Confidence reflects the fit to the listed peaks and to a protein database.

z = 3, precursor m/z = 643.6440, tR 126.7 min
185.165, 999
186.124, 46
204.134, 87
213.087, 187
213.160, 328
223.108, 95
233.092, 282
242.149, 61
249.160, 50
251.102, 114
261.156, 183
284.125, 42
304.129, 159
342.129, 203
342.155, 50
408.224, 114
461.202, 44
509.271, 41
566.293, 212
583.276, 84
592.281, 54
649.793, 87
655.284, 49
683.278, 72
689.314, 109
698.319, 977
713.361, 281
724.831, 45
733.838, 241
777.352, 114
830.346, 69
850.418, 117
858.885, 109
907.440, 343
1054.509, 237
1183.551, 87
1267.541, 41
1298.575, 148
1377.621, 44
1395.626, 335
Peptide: VIYSAPDEFGHFGTFGGK (99%)
PTMs: none | Chemical formula: C91H125N21O26 | Share of listed intensity explained: 93% | Residues the ladder does not order: V1-I2, G17-K18
Ions assigned: {"185.165": "a2", "186.124": "y2-H2O", "204.134": "y2", "213.087": "int. PD", "213.160": "b2", "223.108": "int. YS-CO", "233.092": "int. YS-H2O", "251.102": "int. YS", "261.156": "y3", "284.125": "int. APD", "342.129": "int. PDE", "342.155": "int. FGH", "408.224": "y4", "509.271": "y5", "566.293": "y6", "583.276": "y11-H2O++", "592.281": "y11++", "649.793": "y12++", "683.278": "int. PDEFGH", "689.314": "y13-H2O++", "698.319": "y13++", "713.361": "y7", "724.831": "y14-H2O++", "733.838": "y14++", "777.352": "y15++", "850.418": "y8", "858.885": "y16++", "907.440": "y9", "1054.509": "y10", "1183.551": "y11", "1298.575": "y12", "1377.621": "y13-H2O", "1395.626": "y13"}

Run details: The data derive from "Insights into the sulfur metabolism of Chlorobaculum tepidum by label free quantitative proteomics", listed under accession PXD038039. The sample under study is from Chlorobaculum tepidum TLS. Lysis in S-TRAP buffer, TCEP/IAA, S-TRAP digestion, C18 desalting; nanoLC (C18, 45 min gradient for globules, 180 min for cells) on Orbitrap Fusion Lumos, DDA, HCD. Sample details: material: whole cell lysate; time: 20 hours post incubation. Digestion enzyme: trypsin. Fragmentation method: HCD.